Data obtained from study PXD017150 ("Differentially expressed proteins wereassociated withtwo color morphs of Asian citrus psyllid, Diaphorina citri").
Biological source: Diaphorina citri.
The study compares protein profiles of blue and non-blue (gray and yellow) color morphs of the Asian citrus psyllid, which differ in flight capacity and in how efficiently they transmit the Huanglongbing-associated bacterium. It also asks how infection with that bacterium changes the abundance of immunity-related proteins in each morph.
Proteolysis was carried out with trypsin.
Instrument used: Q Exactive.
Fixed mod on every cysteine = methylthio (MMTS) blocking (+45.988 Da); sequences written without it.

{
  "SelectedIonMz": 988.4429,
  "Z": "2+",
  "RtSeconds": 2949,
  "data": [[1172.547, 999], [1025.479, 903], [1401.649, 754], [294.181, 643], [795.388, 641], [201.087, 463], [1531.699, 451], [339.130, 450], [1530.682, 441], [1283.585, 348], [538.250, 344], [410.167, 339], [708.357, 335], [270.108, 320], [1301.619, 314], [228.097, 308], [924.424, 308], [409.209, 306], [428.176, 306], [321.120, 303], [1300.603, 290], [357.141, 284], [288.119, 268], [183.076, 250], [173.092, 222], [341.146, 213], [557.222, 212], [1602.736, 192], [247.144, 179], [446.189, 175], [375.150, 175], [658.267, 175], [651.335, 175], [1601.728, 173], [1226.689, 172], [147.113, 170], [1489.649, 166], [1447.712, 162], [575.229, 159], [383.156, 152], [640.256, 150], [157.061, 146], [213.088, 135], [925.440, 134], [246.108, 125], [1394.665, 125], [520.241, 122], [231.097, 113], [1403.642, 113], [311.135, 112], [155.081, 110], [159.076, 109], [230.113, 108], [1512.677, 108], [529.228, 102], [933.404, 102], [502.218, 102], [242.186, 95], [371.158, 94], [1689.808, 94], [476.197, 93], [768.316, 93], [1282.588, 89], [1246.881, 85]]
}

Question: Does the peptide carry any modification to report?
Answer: No, none to report.

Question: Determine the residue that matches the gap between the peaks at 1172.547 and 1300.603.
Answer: The spacing of 128.056 matches glutamine (Q), whose residue mass is 128.059.

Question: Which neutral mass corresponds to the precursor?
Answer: In daltons, 1974.871, from (m/z − 1.00728) × 2.

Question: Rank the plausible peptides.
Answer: EASSAETQFTESGLEDFK, almost certain

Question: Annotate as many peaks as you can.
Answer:
1172.55 y10
1025.48 y9
1401.65 y12
294.18 y2
795.39 y7
201.09 b2
1530.68 y13
1283.59 y11-NH3
538.25 y4
708.36 y6
270.11 b3-H2O
228.10 ASS-H2O internal
924.42 y8
409.21 y3
428.18 b5-H2O
1300.60 y11
357.14 b4-H2O
288.12 b3
183.08 b2-H2O
173.09 a2
557.22 b6-H2O
1602.74 y14 iso1
446.19 b5
375.15 b4
658.27 b7-H2O
651.34 y5
1601.73 y14
147.11 y1
575.23 b6
213.09 ET-H2O internal
246.11 ASS internal
520.24 y4-H2O
231.10 ET internal
159.08 AS internal
230.11 TQ internal
1512.68 y13-H2O
933.40 b9-H2O
1282.59 y11-H2O